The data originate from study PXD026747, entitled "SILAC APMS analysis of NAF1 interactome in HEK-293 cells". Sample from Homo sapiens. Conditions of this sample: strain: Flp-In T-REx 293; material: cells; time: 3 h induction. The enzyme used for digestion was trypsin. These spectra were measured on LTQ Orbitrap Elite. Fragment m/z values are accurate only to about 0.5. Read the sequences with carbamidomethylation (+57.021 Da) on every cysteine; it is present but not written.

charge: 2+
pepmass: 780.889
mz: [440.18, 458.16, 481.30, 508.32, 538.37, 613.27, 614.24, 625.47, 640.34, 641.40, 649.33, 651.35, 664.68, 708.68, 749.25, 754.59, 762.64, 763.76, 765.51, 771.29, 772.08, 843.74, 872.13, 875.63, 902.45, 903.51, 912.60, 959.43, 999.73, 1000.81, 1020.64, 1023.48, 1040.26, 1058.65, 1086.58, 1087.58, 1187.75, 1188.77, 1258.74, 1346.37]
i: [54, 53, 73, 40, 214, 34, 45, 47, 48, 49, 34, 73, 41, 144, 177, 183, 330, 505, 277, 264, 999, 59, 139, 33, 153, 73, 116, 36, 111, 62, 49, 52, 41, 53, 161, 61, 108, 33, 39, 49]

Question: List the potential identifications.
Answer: QSSATSSFGGLGGGSVR[Label:13C(6)]
P(correct): 99%

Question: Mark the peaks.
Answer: 458.16 (b5-NH3), 481.30 (y5), 538.37 (y6), 649.33 (b7), 651.35 (y7), 708.68 (y8), 765.51 (y9), 772.08 (parent-H2O^2), 912.60 (y10), 999.73 (y11), 1000.81 (y11 iso1), 1023.48 (b11), 1086.58 (y12), 1087.58 (y12 iso1), 1187.75 (y13), 1188.77 (y13 iso1), 1258.74 (y14)

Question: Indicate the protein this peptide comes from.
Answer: Keratin, type I cytoskeletal 19 (KRT19, P08727), residues 8 to 24.